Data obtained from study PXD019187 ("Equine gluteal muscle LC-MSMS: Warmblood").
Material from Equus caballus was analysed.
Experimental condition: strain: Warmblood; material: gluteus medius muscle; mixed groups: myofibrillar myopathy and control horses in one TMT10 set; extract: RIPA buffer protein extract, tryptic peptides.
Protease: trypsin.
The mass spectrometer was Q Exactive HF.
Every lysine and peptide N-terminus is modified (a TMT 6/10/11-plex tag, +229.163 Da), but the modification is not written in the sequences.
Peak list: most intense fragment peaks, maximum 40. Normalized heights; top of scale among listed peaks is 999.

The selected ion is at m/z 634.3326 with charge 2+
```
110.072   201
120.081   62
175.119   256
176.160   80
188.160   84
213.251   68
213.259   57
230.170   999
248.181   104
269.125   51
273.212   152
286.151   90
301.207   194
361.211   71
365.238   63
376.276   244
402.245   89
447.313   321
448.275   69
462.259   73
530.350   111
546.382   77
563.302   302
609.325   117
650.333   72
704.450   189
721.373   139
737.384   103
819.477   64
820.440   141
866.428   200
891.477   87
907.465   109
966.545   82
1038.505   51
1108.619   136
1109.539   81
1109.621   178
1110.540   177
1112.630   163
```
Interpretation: MTFQEVQR
Estimated probability: 99%
Molecular formula: C52[13C]4H91N14[15N]O16S
Precursor error: -6.9 ppm
Matched intensity: 37%
Backbone bonds with an ion: 6 of 7
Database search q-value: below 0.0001
Protein: Phosphoinositide phospholipase C (PLCD4, F6QD71)
Location: 156-163
Species: Equus caballus
Measured neutral mass: 1266.651 Da
Labelled peaks: 120.081 [immonium F] | 175.119 [y1] | 230.170 [whole tag] | 286.151 [y2-NH3] | 361.211 [b1] | 402.245 [y3] | 462.259 [b2] | 609.325 [b3] | 737.384 [b4] | 866.428 [b5] | 907.465 [y7]
Probable co-eluting peptide: AFDSAVAK, charge 2, m/z 633.87; its peaks: 376.276 [y1] | 447.313 [y2] | 448.275 [b2] | 546.382 [y3] | 563.302 [b3] | 650.333 [b4] | 704.450 [y5] | 721.373 [b5] | 819.477 [y6] | 820.440 [b6] | 891.477 [b7] | 966.545 [y7]